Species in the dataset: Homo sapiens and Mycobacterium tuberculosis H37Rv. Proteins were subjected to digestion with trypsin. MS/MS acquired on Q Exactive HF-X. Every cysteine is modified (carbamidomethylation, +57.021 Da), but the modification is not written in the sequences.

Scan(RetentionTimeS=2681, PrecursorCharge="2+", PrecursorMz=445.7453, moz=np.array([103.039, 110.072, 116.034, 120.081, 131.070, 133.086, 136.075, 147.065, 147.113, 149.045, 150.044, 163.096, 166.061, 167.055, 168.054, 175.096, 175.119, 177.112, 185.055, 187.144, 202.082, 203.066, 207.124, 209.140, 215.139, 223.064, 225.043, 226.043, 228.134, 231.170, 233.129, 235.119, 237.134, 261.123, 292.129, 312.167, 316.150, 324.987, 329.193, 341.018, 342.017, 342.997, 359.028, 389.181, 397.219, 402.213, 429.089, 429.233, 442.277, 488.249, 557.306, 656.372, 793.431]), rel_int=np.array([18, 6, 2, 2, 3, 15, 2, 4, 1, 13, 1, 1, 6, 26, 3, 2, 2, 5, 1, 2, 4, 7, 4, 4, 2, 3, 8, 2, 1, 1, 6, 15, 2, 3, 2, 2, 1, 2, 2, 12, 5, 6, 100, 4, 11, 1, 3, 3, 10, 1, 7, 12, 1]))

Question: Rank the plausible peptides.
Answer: PHVDIPGR - secure

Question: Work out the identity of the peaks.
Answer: y1 175.119; y3 329.193; y4 442.277; y5 557.306; y6 656.372; y7 793.431; y7(2+) 397.219; b2 235.119; y3-NH3 312.167; a2 207.124; imm(H) 110.072

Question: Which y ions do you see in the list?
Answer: y1, y3, y4, y5, y6 and y7.

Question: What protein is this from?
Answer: ESX-3 secretion system protein EccC3 (eccC3, P9WNA9, Mycobacterium tuberculosis), residues 265 to 272.

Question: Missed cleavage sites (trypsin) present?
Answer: Zero.